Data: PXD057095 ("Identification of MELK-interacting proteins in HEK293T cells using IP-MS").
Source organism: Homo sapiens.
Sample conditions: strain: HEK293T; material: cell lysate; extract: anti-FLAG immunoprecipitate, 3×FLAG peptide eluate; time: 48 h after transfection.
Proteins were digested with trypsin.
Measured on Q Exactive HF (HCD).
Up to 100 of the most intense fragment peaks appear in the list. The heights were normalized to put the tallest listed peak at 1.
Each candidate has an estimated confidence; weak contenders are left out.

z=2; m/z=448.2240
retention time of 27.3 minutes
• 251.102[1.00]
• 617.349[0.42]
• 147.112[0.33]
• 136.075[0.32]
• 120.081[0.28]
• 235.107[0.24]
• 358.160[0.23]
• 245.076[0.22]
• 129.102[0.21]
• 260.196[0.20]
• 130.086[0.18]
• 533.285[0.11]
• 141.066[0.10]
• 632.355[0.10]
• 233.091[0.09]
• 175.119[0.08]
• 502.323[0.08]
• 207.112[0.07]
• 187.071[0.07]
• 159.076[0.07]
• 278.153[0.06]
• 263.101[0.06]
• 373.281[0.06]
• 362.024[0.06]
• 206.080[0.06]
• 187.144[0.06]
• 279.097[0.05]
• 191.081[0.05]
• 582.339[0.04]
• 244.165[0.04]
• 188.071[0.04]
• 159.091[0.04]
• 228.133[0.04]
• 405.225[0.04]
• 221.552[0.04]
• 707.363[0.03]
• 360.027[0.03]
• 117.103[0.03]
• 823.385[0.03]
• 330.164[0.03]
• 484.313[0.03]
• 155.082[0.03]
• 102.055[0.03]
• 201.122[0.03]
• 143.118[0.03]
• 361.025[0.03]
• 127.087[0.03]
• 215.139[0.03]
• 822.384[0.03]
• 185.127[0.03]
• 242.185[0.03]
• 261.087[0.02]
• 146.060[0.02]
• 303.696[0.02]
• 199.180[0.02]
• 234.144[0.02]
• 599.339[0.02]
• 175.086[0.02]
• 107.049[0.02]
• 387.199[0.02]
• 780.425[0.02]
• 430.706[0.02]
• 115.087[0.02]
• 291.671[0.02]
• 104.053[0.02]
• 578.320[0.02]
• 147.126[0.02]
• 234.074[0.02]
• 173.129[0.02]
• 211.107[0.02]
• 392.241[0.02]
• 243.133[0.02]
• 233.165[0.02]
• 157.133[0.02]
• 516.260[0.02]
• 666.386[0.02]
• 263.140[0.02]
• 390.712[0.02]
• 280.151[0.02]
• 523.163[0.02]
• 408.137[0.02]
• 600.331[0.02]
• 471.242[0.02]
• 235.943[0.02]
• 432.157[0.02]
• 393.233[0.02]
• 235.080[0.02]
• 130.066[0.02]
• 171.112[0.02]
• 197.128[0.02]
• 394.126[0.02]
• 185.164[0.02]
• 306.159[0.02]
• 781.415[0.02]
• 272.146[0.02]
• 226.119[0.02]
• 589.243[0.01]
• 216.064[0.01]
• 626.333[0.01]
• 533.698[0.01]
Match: DYDELLK
Assignment confidence: confident
Could also be: -
Calculated mass: 894.4335 Da; Precursor error: -0.0 ppm; Intensity explained: 55%; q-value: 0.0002; Organism: Homo sapiens; Neutral mass: 894.433 Da; Order not shown by the fragments: none
Fragment ions: a2 (251.10), y5 (617.35), y1 (147.11), imm. Y (136.08), DEL internal (358.16), DE internal (245.08), y1-18 (129.10), y2 (260.20), y1-17 (130.09), y4 (502.32), y3 (373.28), b2 (279.10), y4-18 (484.31), imm. E (102.06), EL-28 internal (215.14), y2-18 (242.19), b2-18 (261.09), y5-18 (599.34), EL internal (243.13), y6(2+) (390.71), b4 (523.16), YDE internal (408.14), DELL internal (471.24), b3 (394.13)